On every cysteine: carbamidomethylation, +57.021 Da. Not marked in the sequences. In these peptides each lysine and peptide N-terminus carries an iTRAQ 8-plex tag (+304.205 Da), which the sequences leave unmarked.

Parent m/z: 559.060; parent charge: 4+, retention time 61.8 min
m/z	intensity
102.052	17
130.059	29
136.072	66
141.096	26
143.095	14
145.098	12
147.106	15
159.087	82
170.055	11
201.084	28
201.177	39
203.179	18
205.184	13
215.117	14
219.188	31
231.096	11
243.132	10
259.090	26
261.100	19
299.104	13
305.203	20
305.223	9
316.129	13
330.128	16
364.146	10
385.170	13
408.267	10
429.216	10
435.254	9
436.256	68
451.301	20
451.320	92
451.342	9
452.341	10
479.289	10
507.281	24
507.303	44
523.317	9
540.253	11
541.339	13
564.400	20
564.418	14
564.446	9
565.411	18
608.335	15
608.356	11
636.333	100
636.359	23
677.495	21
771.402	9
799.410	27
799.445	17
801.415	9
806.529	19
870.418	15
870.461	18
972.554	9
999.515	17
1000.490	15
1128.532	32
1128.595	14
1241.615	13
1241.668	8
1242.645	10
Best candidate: MAEYAEELWELLK
Probability: 0.99
Runners-up: none
Molecular formula: C89[13C]14H161N21[15N]2O29S | Intensity explained: 37% | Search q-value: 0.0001 | Source protein: Ferredoxin--NADP reductase, chloroplastic (Ahy_A01g003976, A0A445EUV7) | Position in protein: 300-312 | Protein's organism: Arachis hypogaea
Assignments:
| m/z | ion |
|---|---|
| 636.33 | b3 |
| 451.32 | y1 |
| 436.26 | b1 |
| 1128.53 | b7 |
| 799.41 | b4 |
| 507.28 | b2 |
| 677.50 | y3 |
| 564.40 | y2 |
| 806.53 | y4 |
| 799.45 | y10^2+ |
| 330.13 | AEE internal |
| 870.42 | b5 |
| 608.34 | a3 |
| 1241.62 | b8 |
| 479.29 | a2 |
| 429.22 | ELW internal |
| 771.40 | a4 |

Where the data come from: Species sampled: Arachis hypogaea. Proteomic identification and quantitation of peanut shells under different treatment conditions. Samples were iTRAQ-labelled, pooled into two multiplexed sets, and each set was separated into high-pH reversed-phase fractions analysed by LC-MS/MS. Sample details: run type: fraction series; material: shell; extract: high-pH reversed-phase peptide fraction; itraq channels: mixed treatment conditions. Protein cleavage by trypsin. The spectra were recorded on TripleTOF 5600.